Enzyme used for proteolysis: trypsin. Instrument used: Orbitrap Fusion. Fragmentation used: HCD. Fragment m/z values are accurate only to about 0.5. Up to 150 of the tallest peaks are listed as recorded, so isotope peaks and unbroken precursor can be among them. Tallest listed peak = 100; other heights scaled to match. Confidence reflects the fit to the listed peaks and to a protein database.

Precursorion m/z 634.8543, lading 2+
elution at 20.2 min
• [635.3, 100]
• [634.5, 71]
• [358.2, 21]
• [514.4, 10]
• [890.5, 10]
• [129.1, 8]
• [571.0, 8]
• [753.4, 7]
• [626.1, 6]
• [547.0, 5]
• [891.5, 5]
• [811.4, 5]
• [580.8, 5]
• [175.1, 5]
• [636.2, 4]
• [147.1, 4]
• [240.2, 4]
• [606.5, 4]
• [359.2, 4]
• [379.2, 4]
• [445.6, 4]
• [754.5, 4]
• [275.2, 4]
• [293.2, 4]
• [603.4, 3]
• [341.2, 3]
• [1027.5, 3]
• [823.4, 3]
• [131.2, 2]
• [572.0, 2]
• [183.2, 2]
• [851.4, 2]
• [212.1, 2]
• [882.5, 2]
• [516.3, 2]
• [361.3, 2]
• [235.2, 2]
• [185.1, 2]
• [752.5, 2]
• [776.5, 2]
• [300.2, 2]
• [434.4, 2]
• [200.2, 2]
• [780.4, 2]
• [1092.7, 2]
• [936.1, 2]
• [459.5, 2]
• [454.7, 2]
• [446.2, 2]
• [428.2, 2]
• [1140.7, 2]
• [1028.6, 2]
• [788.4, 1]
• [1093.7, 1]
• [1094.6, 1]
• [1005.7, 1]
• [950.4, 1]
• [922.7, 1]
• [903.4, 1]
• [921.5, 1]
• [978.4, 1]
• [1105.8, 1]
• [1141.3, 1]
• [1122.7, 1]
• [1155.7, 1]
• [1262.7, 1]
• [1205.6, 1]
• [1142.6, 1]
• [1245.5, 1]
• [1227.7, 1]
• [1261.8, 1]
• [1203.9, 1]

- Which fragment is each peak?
    175.1 y1 +R
  753.4 y6
  890.5 y7 +H
  446.2 y7²⁺
  1027.5 y8 +H
  514.4 y8²⁺
  1140.7 y9 +L
  571.0 y9²⁺
  379.2 b3 +KLH
  516.3 b4 +H
  1094.6 b9
  1122.7 y9-H2O
  361.3 b3-H2O
  626.1 parent-H2O²⁺
  754.5 y6 M+1
  891.5 y7 M+1
  1028.6 y8 M+1

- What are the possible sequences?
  {"KLHHFFIGNR": "very strong"}

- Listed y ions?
  y1, y6, y7, y8 and y9.

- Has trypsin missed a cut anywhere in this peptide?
  Yes: after K1 (1 in all).